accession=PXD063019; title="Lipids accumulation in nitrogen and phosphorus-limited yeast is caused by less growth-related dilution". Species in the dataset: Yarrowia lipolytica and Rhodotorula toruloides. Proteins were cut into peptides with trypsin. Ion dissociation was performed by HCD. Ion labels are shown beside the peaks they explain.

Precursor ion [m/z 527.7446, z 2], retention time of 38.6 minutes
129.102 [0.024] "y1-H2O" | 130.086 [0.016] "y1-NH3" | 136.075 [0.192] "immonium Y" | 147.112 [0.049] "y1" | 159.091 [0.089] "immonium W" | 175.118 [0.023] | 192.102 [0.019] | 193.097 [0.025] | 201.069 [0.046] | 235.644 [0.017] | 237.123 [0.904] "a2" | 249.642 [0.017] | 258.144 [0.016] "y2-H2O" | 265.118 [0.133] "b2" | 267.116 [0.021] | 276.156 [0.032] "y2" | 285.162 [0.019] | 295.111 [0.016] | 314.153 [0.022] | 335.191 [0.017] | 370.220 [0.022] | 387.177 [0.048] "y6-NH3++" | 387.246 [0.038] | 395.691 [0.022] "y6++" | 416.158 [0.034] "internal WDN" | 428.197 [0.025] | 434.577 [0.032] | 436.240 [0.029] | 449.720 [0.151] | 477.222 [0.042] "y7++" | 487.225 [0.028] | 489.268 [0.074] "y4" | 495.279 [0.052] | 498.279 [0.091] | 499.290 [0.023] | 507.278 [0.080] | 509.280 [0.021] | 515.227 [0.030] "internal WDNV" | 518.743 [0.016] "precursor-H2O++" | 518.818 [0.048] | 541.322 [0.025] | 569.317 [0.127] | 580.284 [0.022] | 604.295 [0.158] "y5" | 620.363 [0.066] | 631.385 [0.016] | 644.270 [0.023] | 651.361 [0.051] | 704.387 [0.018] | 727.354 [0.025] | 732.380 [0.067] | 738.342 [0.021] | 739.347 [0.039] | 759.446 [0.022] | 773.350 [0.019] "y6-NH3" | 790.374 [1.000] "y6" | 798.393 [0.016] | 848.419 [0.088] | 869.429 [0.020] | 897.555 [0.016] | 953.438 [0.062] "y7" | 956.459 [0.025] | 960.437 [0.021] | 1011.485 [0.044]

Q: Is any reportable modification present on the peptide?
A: No, there is none to report.

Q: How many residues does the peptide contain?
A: The peptide is 8 residues long.

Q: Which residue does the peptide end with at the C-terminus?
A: Lysine, symbol K.

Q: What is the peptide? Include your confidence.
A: TYWDNVEK
Confidence in the match: confident

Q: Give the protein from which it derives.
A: tRNA-dihydrouridine(47) synthase [NAD(P)(+)] (Rt10032_c14g5331, A0A511KP72, Rhodotorula toruloides), residues 676 to 683; number of other genes with the same peptide: 2.

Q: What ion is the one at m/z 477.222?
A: m/z 477.222 is identified as y7++, representing the last 7 residues (YWDNVEK), charge 2+.

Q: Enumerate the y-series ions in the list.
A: y1, y2, y4, y5, y6 and y7.

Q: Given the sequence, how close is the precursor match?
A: Theoretical m/z = 527.7456, thus error = -2.0 ppm.